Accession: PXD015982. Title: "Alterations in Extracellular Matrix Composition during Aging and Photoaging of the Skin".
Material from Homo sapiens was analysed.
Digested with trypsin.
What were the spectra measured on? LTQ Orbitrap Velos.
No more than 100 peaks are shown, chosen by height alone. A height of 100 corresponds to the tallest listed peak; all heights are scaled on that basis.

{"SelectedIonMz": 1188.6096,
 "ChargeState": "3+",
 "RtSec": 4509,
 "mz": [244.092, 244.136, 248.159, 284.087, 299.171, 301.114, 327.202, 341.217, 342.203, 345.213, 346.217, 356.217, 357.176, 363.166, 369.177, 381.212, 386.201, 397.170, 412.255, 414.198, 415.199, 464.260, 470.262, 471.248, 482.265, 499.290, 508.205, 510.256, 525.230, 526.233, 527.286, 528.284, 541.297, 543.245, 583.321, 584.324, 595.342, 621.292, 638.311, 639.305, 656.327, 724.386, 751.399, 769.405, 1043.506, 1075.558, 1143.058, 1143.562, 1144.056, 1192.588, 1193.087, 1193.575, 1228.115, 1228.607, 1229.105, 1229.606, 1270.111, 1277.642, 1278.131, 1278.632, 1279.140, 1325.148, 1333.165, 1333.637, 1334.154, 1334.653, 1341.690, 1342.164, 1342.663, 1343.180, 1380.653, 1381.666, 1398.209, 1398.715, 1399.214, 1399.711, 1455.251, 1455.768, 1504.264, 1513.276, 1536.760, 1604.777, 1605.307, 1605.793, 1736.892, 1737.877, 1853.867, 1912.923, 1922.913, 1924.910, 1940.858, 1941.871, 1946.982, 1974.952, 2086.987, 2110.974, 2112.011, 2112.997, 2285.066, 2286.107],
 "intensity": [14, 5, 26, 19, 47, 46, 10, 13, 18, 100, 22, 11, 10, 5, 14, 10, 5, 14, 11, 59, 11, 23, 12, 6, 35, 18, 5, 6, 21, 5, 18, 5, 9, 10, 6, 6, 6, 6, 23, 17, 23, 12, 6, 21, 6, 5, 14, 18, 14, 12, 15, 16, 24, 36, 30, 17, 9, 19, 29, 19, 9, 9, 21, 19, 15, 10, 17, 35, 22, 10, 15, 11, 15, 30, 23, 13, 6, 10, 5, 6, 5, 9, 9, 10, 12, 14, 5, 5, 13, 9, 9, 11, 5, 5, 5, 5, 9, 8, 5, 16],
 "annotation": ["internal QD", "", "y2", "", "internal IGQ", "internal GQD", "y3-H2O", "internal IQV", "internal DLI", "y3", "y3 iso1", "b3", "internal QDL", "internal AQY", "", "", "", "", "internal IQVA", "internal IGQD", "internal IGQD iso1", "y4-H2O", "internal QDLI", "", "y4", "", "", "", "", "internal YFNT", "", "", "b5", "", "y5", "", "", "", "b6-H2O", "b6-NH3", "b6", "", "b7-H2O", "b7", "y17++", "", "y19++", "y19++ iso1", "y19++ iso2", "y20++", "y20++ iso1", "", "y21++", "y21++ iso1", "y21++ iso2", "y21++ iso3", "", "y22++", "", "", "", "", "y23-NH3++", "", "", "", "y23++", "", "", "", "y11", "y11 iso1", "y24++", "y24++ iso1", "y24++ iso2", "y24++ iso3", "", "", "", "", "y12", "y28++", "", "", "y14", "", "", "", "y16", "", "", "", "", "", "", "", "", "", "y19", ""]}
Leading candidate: LEIGQDLIQVAVAQYADTVRPEFYFNTHPTK, probability 0.99
Mods: none
Formula: C163H247N41O49
Explained intensity: 64%
Bond coverage: 18 of 30
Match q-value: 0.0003
Protein: Collagen alpha-3(VI) chain (COL6A3, P12111)
Protein positions: 475-505
Protein's organism: Homo sapiens
Observed mass: 3562.807 Da